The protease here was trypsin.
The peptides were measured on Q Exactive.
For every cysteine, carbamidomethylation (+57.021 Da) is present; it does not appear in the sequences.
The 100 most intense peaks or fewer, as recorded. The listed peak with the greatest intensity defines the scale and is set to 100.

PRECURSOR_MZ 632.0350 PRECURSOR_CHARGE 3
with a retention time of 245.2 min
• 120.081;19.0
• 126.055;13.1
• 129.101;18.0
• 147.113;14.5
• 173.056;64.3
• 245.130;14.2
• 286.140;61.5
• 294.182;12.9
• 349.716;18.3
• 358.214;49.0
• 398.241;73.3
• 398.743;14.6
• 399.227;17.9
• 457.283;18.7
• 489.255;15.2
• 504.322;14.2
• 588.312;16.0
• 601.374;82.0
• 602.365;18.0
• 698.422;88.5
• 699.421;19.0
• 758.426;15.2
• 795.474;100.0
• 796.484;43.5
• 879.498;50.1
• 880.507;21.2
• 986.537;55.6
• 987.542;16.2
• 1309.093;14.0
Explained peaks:
- y1, 147.113
- y2, 294.182
- y4, 504.322
- y5, 601.374
- y6, 698.422
- y6²⁺, 349.716
- y7, 795.474
- y7²⁺, 398.241
- b4, 457.283
- b5, 588.312
- b7, 758.426
- b9, 986.537
- y1-H2O, 129.101
- int PF, 245.130
- int GLD, 286.140
- int PFL, 358.214
- int PFLM, 489.255
- immonium F, 120.081
- y7²⁺ isotope, 398.743
- y6 isotope, 699.421
- y7 isotope, 796.484
- b9 isotope, 987.542
Best candidate: VPFLMLGLDLPPPPLFK
How sure: very high
PTMs: none
Formula: C95H148N18O20S
Monoisotopic mass: 1893.0838 Da
Mass error: -0.3 ppm
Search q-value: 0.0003
Precursor neutral mass: 1893.083 Da
Order taken from the database: V1-L4, L6-G7, L8-D9, P14-L15